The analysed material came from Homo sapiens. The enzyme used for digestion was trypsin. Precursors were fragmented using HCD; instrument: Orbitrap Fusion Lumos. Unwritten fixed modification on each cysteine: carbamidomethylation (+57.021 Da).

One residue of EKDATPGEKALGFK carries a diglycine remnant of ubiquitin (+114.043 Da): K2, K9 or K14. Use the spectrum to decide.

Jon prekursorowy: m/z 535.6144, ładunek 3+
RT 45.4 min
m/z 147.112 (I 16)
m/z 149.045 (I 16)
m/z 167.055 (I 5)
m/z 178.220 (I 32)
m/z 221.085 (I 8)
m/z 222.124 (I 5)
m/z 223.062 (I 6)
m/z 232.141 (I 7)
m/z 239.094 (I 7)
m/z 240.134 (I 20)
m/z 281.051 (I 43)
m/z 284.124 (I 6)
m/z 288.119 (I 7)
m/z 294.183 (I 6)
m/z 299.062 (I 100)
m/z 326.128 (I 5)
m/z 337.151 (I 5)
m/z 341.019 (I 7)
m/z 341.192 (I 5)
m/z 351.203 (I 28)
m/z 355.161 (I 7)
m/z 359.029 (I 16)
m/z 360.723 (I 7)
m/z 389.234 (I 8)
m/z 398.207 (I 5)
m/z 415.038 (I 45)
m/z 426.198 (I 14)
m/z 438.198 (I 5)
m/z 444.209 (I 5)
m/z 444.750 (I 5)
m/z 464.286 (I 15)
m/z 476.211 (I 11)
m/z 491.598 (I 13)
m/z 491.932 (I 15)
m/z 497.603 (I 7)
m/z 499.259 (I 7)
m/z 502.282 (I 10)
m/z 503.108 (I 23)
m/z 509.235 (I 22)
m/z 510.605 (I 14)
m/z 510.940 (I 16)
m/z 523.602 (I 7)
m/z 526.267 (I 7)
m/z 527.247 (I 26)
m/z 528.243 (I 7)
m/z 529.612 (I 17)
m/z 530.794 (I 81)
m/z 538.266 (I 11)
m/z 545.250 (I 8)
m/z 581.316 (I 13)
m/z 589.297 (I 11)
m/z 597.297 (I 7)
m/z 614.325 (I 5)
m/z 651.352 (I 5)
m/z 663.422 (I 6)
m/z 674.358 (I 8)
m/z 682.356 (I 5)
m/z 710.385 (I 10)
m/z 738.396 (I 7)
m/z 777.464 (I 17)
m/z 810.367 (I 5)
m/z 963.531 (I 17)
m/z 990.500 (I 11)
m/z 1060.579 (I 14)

ion(s): y1 at 147.112, y3 at 351.203 and y4 at 464.286 | fits: K9 | does not fit: K14. What is seen for y9^2 at 530.794, y6 at 777.464 and y8 at 963.531 fits K9 and does not fit K2. Result: site K9, EKDATPGEK(+114.04)ALGFK.

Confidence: 99%
Peaks accounted for: 147.11: y1, 240.13: b2-H2O, 284.12: internal PGE, 288.12: internal DAT, 294.18: y2, 351.20: y3, 355.16: b3-H2O, 389.23: y6^2, 426.20: b4-H2O, 444.21: b4, 444.75: y7-H2O^2, 464.29: y4, 527.25: b5-H2O, 529.61: precursor-H2O^3, 530.79: y9^2, 545.25: b5, 581.32: y10^2, 597.30: internal PGEK(+114.04)A, 674.36: y12^2, 710.39: internal PGEK(+114.04)AL, 738.40: y13^2, 777.46: y6, 810.37: b8-H2O, 963.53: y8, 1060.58: y9